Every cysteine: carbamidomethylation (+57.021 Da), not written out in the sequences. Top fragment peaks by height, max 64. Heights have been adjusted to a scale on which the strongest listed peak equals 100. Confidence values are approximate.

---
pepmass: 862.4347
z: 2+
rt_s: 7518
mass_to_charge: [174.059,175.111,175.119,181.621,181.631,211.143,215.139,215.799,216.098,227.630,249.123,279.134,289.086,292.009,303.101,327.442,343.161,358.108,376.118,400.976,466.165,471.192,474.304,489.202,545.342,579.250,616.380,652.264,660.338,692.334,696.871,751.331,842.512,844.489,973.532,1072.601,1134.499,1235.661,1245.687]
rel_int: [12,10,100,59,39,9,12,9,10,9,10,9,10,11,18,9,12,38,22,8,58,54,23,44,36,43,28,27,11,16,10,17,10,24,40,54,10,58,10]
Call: (+42.01)-MDSLYVEEVAASLVR [99%]
PTMs: acetylation on the N-terminus
Elemental formula: C75H122N18O26S
Calculated monoisotopic mass: 1722.8498 Da
Bonds covered: 11 of 14
Order taken from the database: E8-V9, S12-V14
Marked peaks: 174.06 = b1, 175.12 = y1, 289.09 = b2, 358.11 = b3-H2O, 376.12 = b3, 471.19 = b4-H2O, 474.30 = y4, 489.20 = b4, 545.34 = y5, 616.38 = y6, 652.26 = b5, 751.33 = b6, 844.49 = y8, 973.53 = y9, 1072.60 = y10, 1235.66 = y11

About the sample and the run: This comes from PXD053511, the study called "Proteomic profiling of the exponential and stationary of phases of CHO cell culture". Species: Cricetulus griseus. The sample: strain: CHO-K1GS (non-antibody producing); material: cell pellet; medium: CD FortiCHO with 4 mM L-glutamine; treatment: cycloheximide before harvest; dose: 100 µg/ml for 5 min; time: 96 h (exponential phase). The peptides result from digestion with trypsin. Fragmentation by HCD; spectra measured on Orbitrap Eclipse.